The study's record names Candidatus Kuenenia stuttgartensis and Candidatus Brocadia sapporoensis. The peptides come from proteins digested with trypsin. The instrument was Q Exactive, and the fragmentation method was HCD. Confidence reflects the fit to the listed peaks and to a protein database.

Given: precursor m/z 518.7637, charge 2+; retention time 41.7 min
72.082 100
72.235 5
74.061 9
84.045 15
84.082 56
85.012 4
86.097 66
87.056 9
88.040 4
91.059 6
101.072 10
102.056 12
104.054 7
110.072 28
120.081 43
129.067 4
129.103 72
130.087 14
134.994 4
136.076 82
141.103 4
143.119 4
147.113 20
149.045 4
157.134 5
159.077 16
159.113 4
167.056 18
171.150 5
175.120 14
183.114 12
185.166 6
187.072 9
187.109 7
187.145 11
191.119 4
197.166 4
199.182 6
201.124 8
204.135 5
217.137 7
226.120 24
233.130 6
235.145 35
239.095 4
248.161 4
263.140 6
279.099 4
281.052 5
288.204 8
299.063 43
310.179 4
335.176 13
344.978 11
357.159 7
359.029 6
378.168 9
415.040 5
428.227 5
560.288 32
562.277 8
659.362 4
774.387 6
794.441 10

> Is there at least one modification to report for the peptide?
No.

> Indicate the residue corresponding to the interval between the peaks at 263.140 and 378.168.
Here the gap is 115.028, a match for aspartate (D) with its residue mass of 115.027.

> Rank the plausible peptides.
VYDVPQMGK, probability 99%

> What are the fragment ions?
72.082,Imm-V
84.045,Imm-Q-17
84.082,Imm-K-17
88.040,Imm-D
101.072,Imm-Q
104.054,Imm-M
129.103,y1-18
130.087,y1-17
136.076,Imm-Y
147.113,y1
187.109,y2-17
204.135,y2
235.145,a2
263.140,b2
335.176,y3
357.159,int. PQM
378.168,b3
560.288,y5
659.362,y6
774.387,y7

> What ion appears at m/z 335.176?
m/z 335.176 is identified as y3, representing the last 3 residues (MGK), charge 1+.

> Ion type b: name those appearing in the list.
b2 and b3.

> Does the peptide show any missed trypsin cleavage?
Count: 0.